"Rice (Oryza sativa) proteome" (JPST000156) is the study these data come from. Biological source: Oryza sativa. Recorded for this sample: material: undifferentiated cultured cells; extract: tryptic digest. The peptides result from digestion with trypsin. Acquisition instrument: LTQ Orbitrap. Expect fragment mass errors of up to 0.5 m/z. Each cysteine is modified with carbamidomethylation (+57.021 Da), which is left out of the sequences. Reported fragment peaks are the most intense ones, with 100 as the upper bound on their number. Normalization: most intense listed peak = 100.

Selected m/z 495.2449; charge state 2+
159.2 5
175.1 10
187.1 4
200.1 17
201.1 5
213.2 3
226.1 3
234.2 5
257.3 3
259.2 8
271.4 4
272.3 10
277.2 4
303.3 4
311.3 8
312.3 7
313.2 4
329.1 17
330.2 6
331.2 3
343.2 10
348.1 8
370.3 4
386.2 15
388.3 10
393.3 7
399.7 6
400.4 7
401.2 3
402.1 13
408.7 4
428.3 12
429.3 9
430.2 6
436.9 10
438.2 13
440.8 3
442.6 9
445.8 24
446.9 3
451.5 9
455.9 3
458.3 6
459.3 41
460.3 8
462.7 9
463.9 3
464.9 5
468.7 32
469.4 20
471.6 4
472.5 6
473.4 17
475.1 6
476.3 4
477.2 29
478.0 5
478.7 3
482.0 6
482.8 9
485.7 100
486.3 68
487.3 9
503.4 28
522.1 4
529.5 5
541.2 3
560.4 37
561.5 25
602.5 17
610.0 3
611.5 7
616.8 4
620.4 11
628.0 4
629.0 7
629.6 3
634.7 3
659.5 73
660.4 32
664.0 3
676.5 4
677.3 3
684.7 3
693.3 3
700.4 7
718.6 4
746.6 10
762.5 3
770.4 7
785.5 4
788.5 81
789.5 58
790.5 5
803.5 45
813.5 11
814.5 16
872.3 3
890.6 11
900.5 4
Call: VSGSGVCAPR (high, 99%)
PTMs: only the fixed ones | Formula: C39H68N14O14S | Theoretical neutral mass: 988.4760 Da | Explained intensity: 31% | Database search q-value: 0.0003
Assignments: a2 (159.2); y1 (175.1); y2 (272.3); a4 (303.3); y3 (343.2); b5-H2O (370.3); b5 (388.3); y9^2+ (445.8); b6-H2O (469.4); precursor-H2O^2+ (486.3); y4 (503.4); y5 (602.5); y6 (659.5); y6 isotope (660.4); b8-H2O (700.4); b8 (718.6); y7 (746.6); y8-H2O (785.5); y8 (803.5); y9 (890.6)